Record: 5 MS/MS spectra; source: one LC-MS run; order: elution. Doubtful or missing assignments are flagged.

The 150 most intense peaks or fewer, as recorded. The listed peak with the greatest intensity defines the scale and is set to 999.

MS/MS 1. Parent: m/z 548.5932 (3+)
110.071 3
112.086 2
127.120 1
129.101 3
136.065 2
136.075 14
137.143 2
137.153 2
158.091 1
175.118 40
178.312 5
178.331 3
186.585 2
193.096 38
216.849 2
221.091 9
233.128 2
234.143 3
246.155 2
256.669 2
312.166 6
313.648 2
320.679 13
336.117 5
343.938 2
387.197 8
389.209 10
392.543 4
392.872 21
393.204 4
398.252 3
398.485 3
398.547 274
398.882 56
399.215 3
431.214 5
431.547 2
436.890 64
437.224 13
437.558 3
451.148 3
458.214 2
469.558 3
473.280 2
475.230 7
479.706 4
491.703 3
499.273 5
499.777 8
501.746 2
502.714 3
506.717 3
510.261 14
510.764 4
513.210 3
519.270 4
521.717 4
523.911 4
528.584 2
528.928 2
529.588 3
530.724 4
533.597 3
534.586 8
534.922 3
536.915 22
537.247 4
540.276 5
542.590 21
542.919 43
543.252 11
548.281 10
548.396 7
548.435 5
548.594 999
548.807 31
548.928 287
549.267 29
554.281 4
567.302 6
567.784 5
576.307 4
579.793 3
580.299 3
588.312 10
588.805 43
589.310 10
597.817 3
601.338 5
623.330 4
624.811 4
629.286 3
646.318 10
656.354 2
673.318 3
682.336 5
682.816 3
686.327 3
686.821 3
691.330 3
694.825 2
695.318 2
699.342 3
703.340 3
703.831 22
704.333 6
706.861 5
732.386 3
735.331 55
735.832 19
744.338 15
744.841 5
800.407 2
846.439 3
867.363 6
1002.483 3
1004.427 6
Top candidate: GYDDPYRHPRPDR (prob. 0.99)
Annotation:
110.071 H immonium
112.086 R-NH3 immonium
136.075 Y immonium
158.091 y1-NH3
175.118 y1
193.096 a2
221.091 b2
312.166 y5-NH3²⁺
320.679 y5²⁺
336.117 b3
387.197 y3
389.209 y6²⁺
436.890 y10³⁺
437.224 y10³⁺ isotope
437.558 y10³⁺ 2nd isotope
451.148 b4
475.230 y11³⁺
502.714 b8²⁺
529.588 y12³⁺
540.276 y8-NH3²⁺
542.590 p-H2O³⁺
542.919 p-NH3³⁺
543.252 p-NH3³⁺ isotope
548.594 p³⁺
548.928 p³⁺ isotope
549.267 p³⁺ 2nd isotope
554.281 PYRH internal
588.312 y9-H2O²⁺
588.805 y9-NH3²⁺
589.310 y9-NH3²⁺ isotope
623.330 y5-NH3
629.286 b10²⁺
646.318 y10-NH3²⁺
703.340 y11-H2O²⁺
703.831 y11-NH3²⁺
704.333 y11-NH3²⁺ isotope
735.331 b12²⁺
735.832 b12²⁺ isotope
867.363 b7
1004.427 b8

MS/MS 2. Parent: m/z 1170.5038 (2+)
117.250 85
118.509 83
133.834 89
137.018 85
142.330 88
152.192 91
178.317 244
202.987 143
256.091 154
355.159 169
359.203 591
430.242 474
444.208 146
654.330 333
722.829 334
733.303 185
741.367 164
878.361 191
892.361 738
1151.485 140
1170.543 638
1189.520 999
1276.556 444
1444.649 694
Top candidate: DASVASSDYPASPTVC[Trioxidation]SSHAPSR (prob. 0.40)
Annotation:
256.091 b3-H2O
355.159 b4-H2O
359.203 y3
430.242 y4
444.208 b5
654.330 y6
722.829 y14²⁺
733.303 b8
741.367 y7
878.361 b9-H2O
892.361 y8
1151.485 b12
1189.520 y11
1276.556 y12
1444.649 y14

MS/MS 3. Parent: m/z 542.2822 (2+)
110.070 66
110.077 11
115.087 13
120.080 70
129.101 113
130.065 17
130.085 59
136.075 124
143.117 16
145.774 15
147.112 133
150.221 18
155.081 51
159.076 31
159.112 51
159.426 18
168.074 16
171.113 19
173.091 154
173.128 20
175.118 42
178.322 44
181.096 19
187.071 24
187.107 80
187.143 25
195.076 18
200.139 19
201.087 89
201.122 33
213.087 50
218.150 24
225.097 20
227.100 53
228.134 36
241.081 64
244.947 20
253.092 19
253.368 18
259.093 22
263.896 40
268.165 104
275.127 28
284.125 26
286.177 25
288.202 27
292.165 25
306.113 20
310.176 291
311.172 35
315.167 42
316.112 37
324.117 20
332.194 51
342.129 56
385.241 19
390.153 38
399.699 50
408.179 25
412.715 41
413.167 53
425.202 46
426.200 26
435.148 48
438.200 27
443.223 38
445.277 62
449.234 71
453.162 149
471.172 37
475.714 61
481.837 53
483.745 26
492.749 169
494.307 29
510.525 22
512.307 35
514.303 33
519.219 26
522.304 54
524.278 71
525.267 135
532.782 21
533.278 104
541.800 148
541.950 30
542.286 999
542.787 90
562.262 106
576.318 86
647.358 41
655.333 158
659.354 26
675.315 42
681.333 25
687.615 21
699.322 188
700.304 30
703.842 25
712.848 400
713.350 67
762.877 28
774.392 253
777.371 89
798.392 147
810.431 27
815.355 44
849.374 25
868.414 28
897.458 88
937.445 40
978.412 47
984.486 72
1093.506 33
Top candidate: VSVVHHDYK (prob. 0.99)
Annotation:
110.070 H immonium
129.101 y1-H2O
130.085 y1-NH3
136.075 Y immonium
147.112 y1
159.112 a2
187.107 b2
268.165 b3-H2O
286.177 b3
292.165 y2-H2O
310.176 y2
385.241 b4
390.153 HHD internal
399.699 y6²⁺
408.179 y3-NH3
425.202 y3
449.234 y7²⁺
483.745 y8-H2O²⁺
492.749 y8²⁺
494.307 a5
522.304 b5
533.278 p-H2O²⁺
542.286 p²⁺
542.787 p²⁺ isotope
562.262 y4
659.354 b6
699.322 y5
774.392 b7
798.392 y6
897.458 y7
937.445 b8
984.486 y8

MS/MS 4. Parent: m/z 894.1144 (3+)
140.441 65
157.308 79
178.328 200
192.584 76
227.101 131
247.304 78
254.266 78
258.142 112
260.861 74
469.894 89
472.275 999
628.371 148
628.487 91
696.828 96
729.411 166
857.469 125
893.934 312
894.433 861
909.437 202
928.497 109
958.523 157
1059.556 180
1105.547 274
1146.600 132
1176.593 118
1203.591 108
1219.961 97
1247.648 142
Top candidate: AAPEPVASDAPVAADATSTTQTGVPVEK (prob. 0.90)
Annotation:
227.101 PE internal
258.142 y2-H2O
472.275 y4
628.371 y6
729.411 y7
857.469 y8
909.437 b10
958.523 y9
1059.556 y10
1105.547 b12
1146.600 y11
1176.593 b13
1247.648 b14

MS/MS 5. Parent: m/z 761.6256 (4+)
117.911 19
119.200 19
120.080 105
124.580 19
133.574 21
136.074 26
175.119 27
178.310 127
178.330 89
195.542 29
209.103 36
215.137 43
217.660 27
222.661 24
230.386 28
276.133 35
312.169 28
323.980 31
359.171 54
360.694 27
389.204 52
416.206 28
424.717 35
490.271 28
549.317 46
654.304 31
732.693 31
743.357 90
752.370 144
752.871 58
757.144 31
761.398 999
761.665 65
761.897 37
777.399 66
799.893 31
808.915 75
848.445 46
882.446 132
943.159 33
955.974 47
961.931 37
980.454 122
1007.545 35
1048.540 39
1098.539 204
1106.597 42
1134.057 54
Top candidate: AHIVQNGGAGGGNFFLVH[Oxidation]VATPLEHC[Nethylmaleimide]EK (prob. 0.35)
Annotation:
120.080 F immonium
209.103 b2
360.694 b7²⁺
389.204 b8²⁺
416.206 b9-NH3²⁺
424.717 b9²⁺
549.317 b5
732.693 y19³⁺
743.357 y12-H2O²⁺
752.370 y12²⁺
752.871 y12²⁺ isotope
777.399 b8
799.893 y13-H2O²⁺
808.915 y13²⁺
848.445 b9
882.446 y14²⁺
955.974 y15²⁺
980.454 y7
1098.539 y19²⁺
1134.057 y20²⁺

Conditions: Organisms in this study: Yarrowia lipolytica and Rhodotorula toruloides. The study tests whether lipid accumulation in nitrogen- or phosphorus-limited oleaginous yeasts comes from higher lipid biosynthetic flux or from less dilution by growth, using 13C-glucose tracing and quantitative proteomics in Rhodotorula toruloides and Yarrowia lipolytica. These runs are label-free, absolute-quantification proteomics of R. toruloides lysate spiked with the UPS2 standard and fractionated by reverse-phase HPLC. Recorded for this sample: strain: IFO0880; material: cells; method: label-free data-dependent acquisition, Orbitrap Fusion Lumos. Proteins were cut into peptides with trypsin. Fragmentation mode: HCD.